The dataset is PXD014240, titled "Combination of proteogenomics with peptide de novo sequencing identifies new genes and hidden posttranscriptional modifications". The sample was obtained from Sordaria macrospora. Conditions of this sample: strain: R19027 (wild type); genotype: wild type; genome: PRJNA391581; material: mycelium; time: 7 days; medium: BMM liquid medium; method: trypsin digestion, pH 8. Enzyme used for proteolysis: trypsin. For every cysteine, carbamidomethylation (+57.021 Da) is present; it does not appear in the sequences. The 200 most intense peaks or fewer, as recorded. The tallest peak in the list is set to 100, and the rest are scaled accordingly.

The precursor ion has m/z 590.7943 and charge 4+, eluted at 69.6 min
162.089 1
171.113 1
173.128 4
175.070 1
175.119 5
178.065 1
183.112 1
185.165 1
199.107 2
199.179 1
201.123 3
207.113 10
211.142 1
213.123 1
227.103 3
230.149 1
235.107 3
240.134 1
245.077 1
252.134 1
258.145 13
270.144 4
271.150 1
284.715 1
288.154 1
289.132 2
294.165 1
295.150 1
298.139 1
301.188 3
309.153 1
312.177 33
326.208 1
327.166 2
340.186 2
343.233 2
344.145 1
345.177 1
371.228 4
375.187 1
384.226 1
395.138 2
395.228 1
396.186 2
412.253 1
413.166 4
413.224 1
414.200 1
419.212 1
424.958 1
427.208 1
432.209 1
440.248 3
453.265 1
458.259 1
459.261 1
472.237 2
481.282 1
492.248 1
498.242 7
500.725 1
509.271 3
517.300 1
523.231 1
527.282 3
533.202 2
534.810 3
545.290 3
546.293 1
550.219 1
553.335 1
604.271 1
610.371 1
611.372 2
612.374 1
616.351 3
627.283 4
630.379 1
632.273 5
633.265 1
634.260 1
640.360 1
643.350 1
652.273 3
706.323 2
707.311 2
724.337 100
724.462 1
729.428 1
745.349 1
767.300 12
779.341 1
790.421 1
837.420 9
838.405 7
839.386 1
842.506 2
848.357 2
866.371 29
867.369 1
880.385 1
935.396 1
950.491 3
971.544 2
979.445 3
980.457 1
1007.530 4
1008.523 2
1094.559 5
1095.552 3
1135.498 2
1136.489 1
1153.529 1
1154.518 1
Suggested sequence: SFCKEDVISSLSGLIPEADHR - confident, 99%
Mods: only the fixed ones | Molecular formula: C101H162N28O35S | Mass error: +0.1 ppm | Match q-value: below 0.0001 | Source protein: DUF1749-domain-containing protein (SMACR_12611, A0A8S8ZPE4) | Residues: 275-295 | Stretches of unproven order: S1-F2, G13-L14
Matched peaks: 171.113 = int(GL), 173.128 = int(IS-CO), 175.070 = int(SS), 175.119 = y1, 183.112 = int(IS-H2O), 199.107 = int(PE-CO), 201.123 = int(IS), 207.113 = a2, 211.142 = int(IP), 227.103 = int(PE), 230.149 = int(KE-CO), 235.107 = b2, 240.134 = int(KE-H2O), 245.077 = int(ED), 258.145 = int(KE), 270.144 = int(ISS-H2O), 271.150 = int(ISS-H2O) isotope, 288.154 = int(ISS), 289.132 = int(CK), 294.165 = y2-H2O, 295.150 = y2-NH3, 298.139 = int(PEA), 312.177 = y2, 340.186 = int(IPE), 344.145 = int(EDV), 345.177 = int(SLSG), 371.228 = int(LSGL), 375.187 = int(SSLS), 395.138 = b3, 413.166 = int(PEAD), 419.212 = y7(2+), 427.208 = y3, 472.237 = int(KEDV), 498.242 = y4, 523.231 = b4, 533.202 = int(CKED), 627.283 = y5, 634.260 = b5-H2O, 652.273 = b5, 706.323 = y6-H2O, 707.311 = y6-NH3, 724.337 = y6, 767.300 = b6, 837.420 = y7, 848.357 = b7-H2O, 866.371 = b7, 867.369 = b7 isotope, 979.445 = b8, 980.457 = b8 isotope, 1007.530 = y9, 1094.559 = y10, 1135.498 = b10-H2O, 1153.529 = b10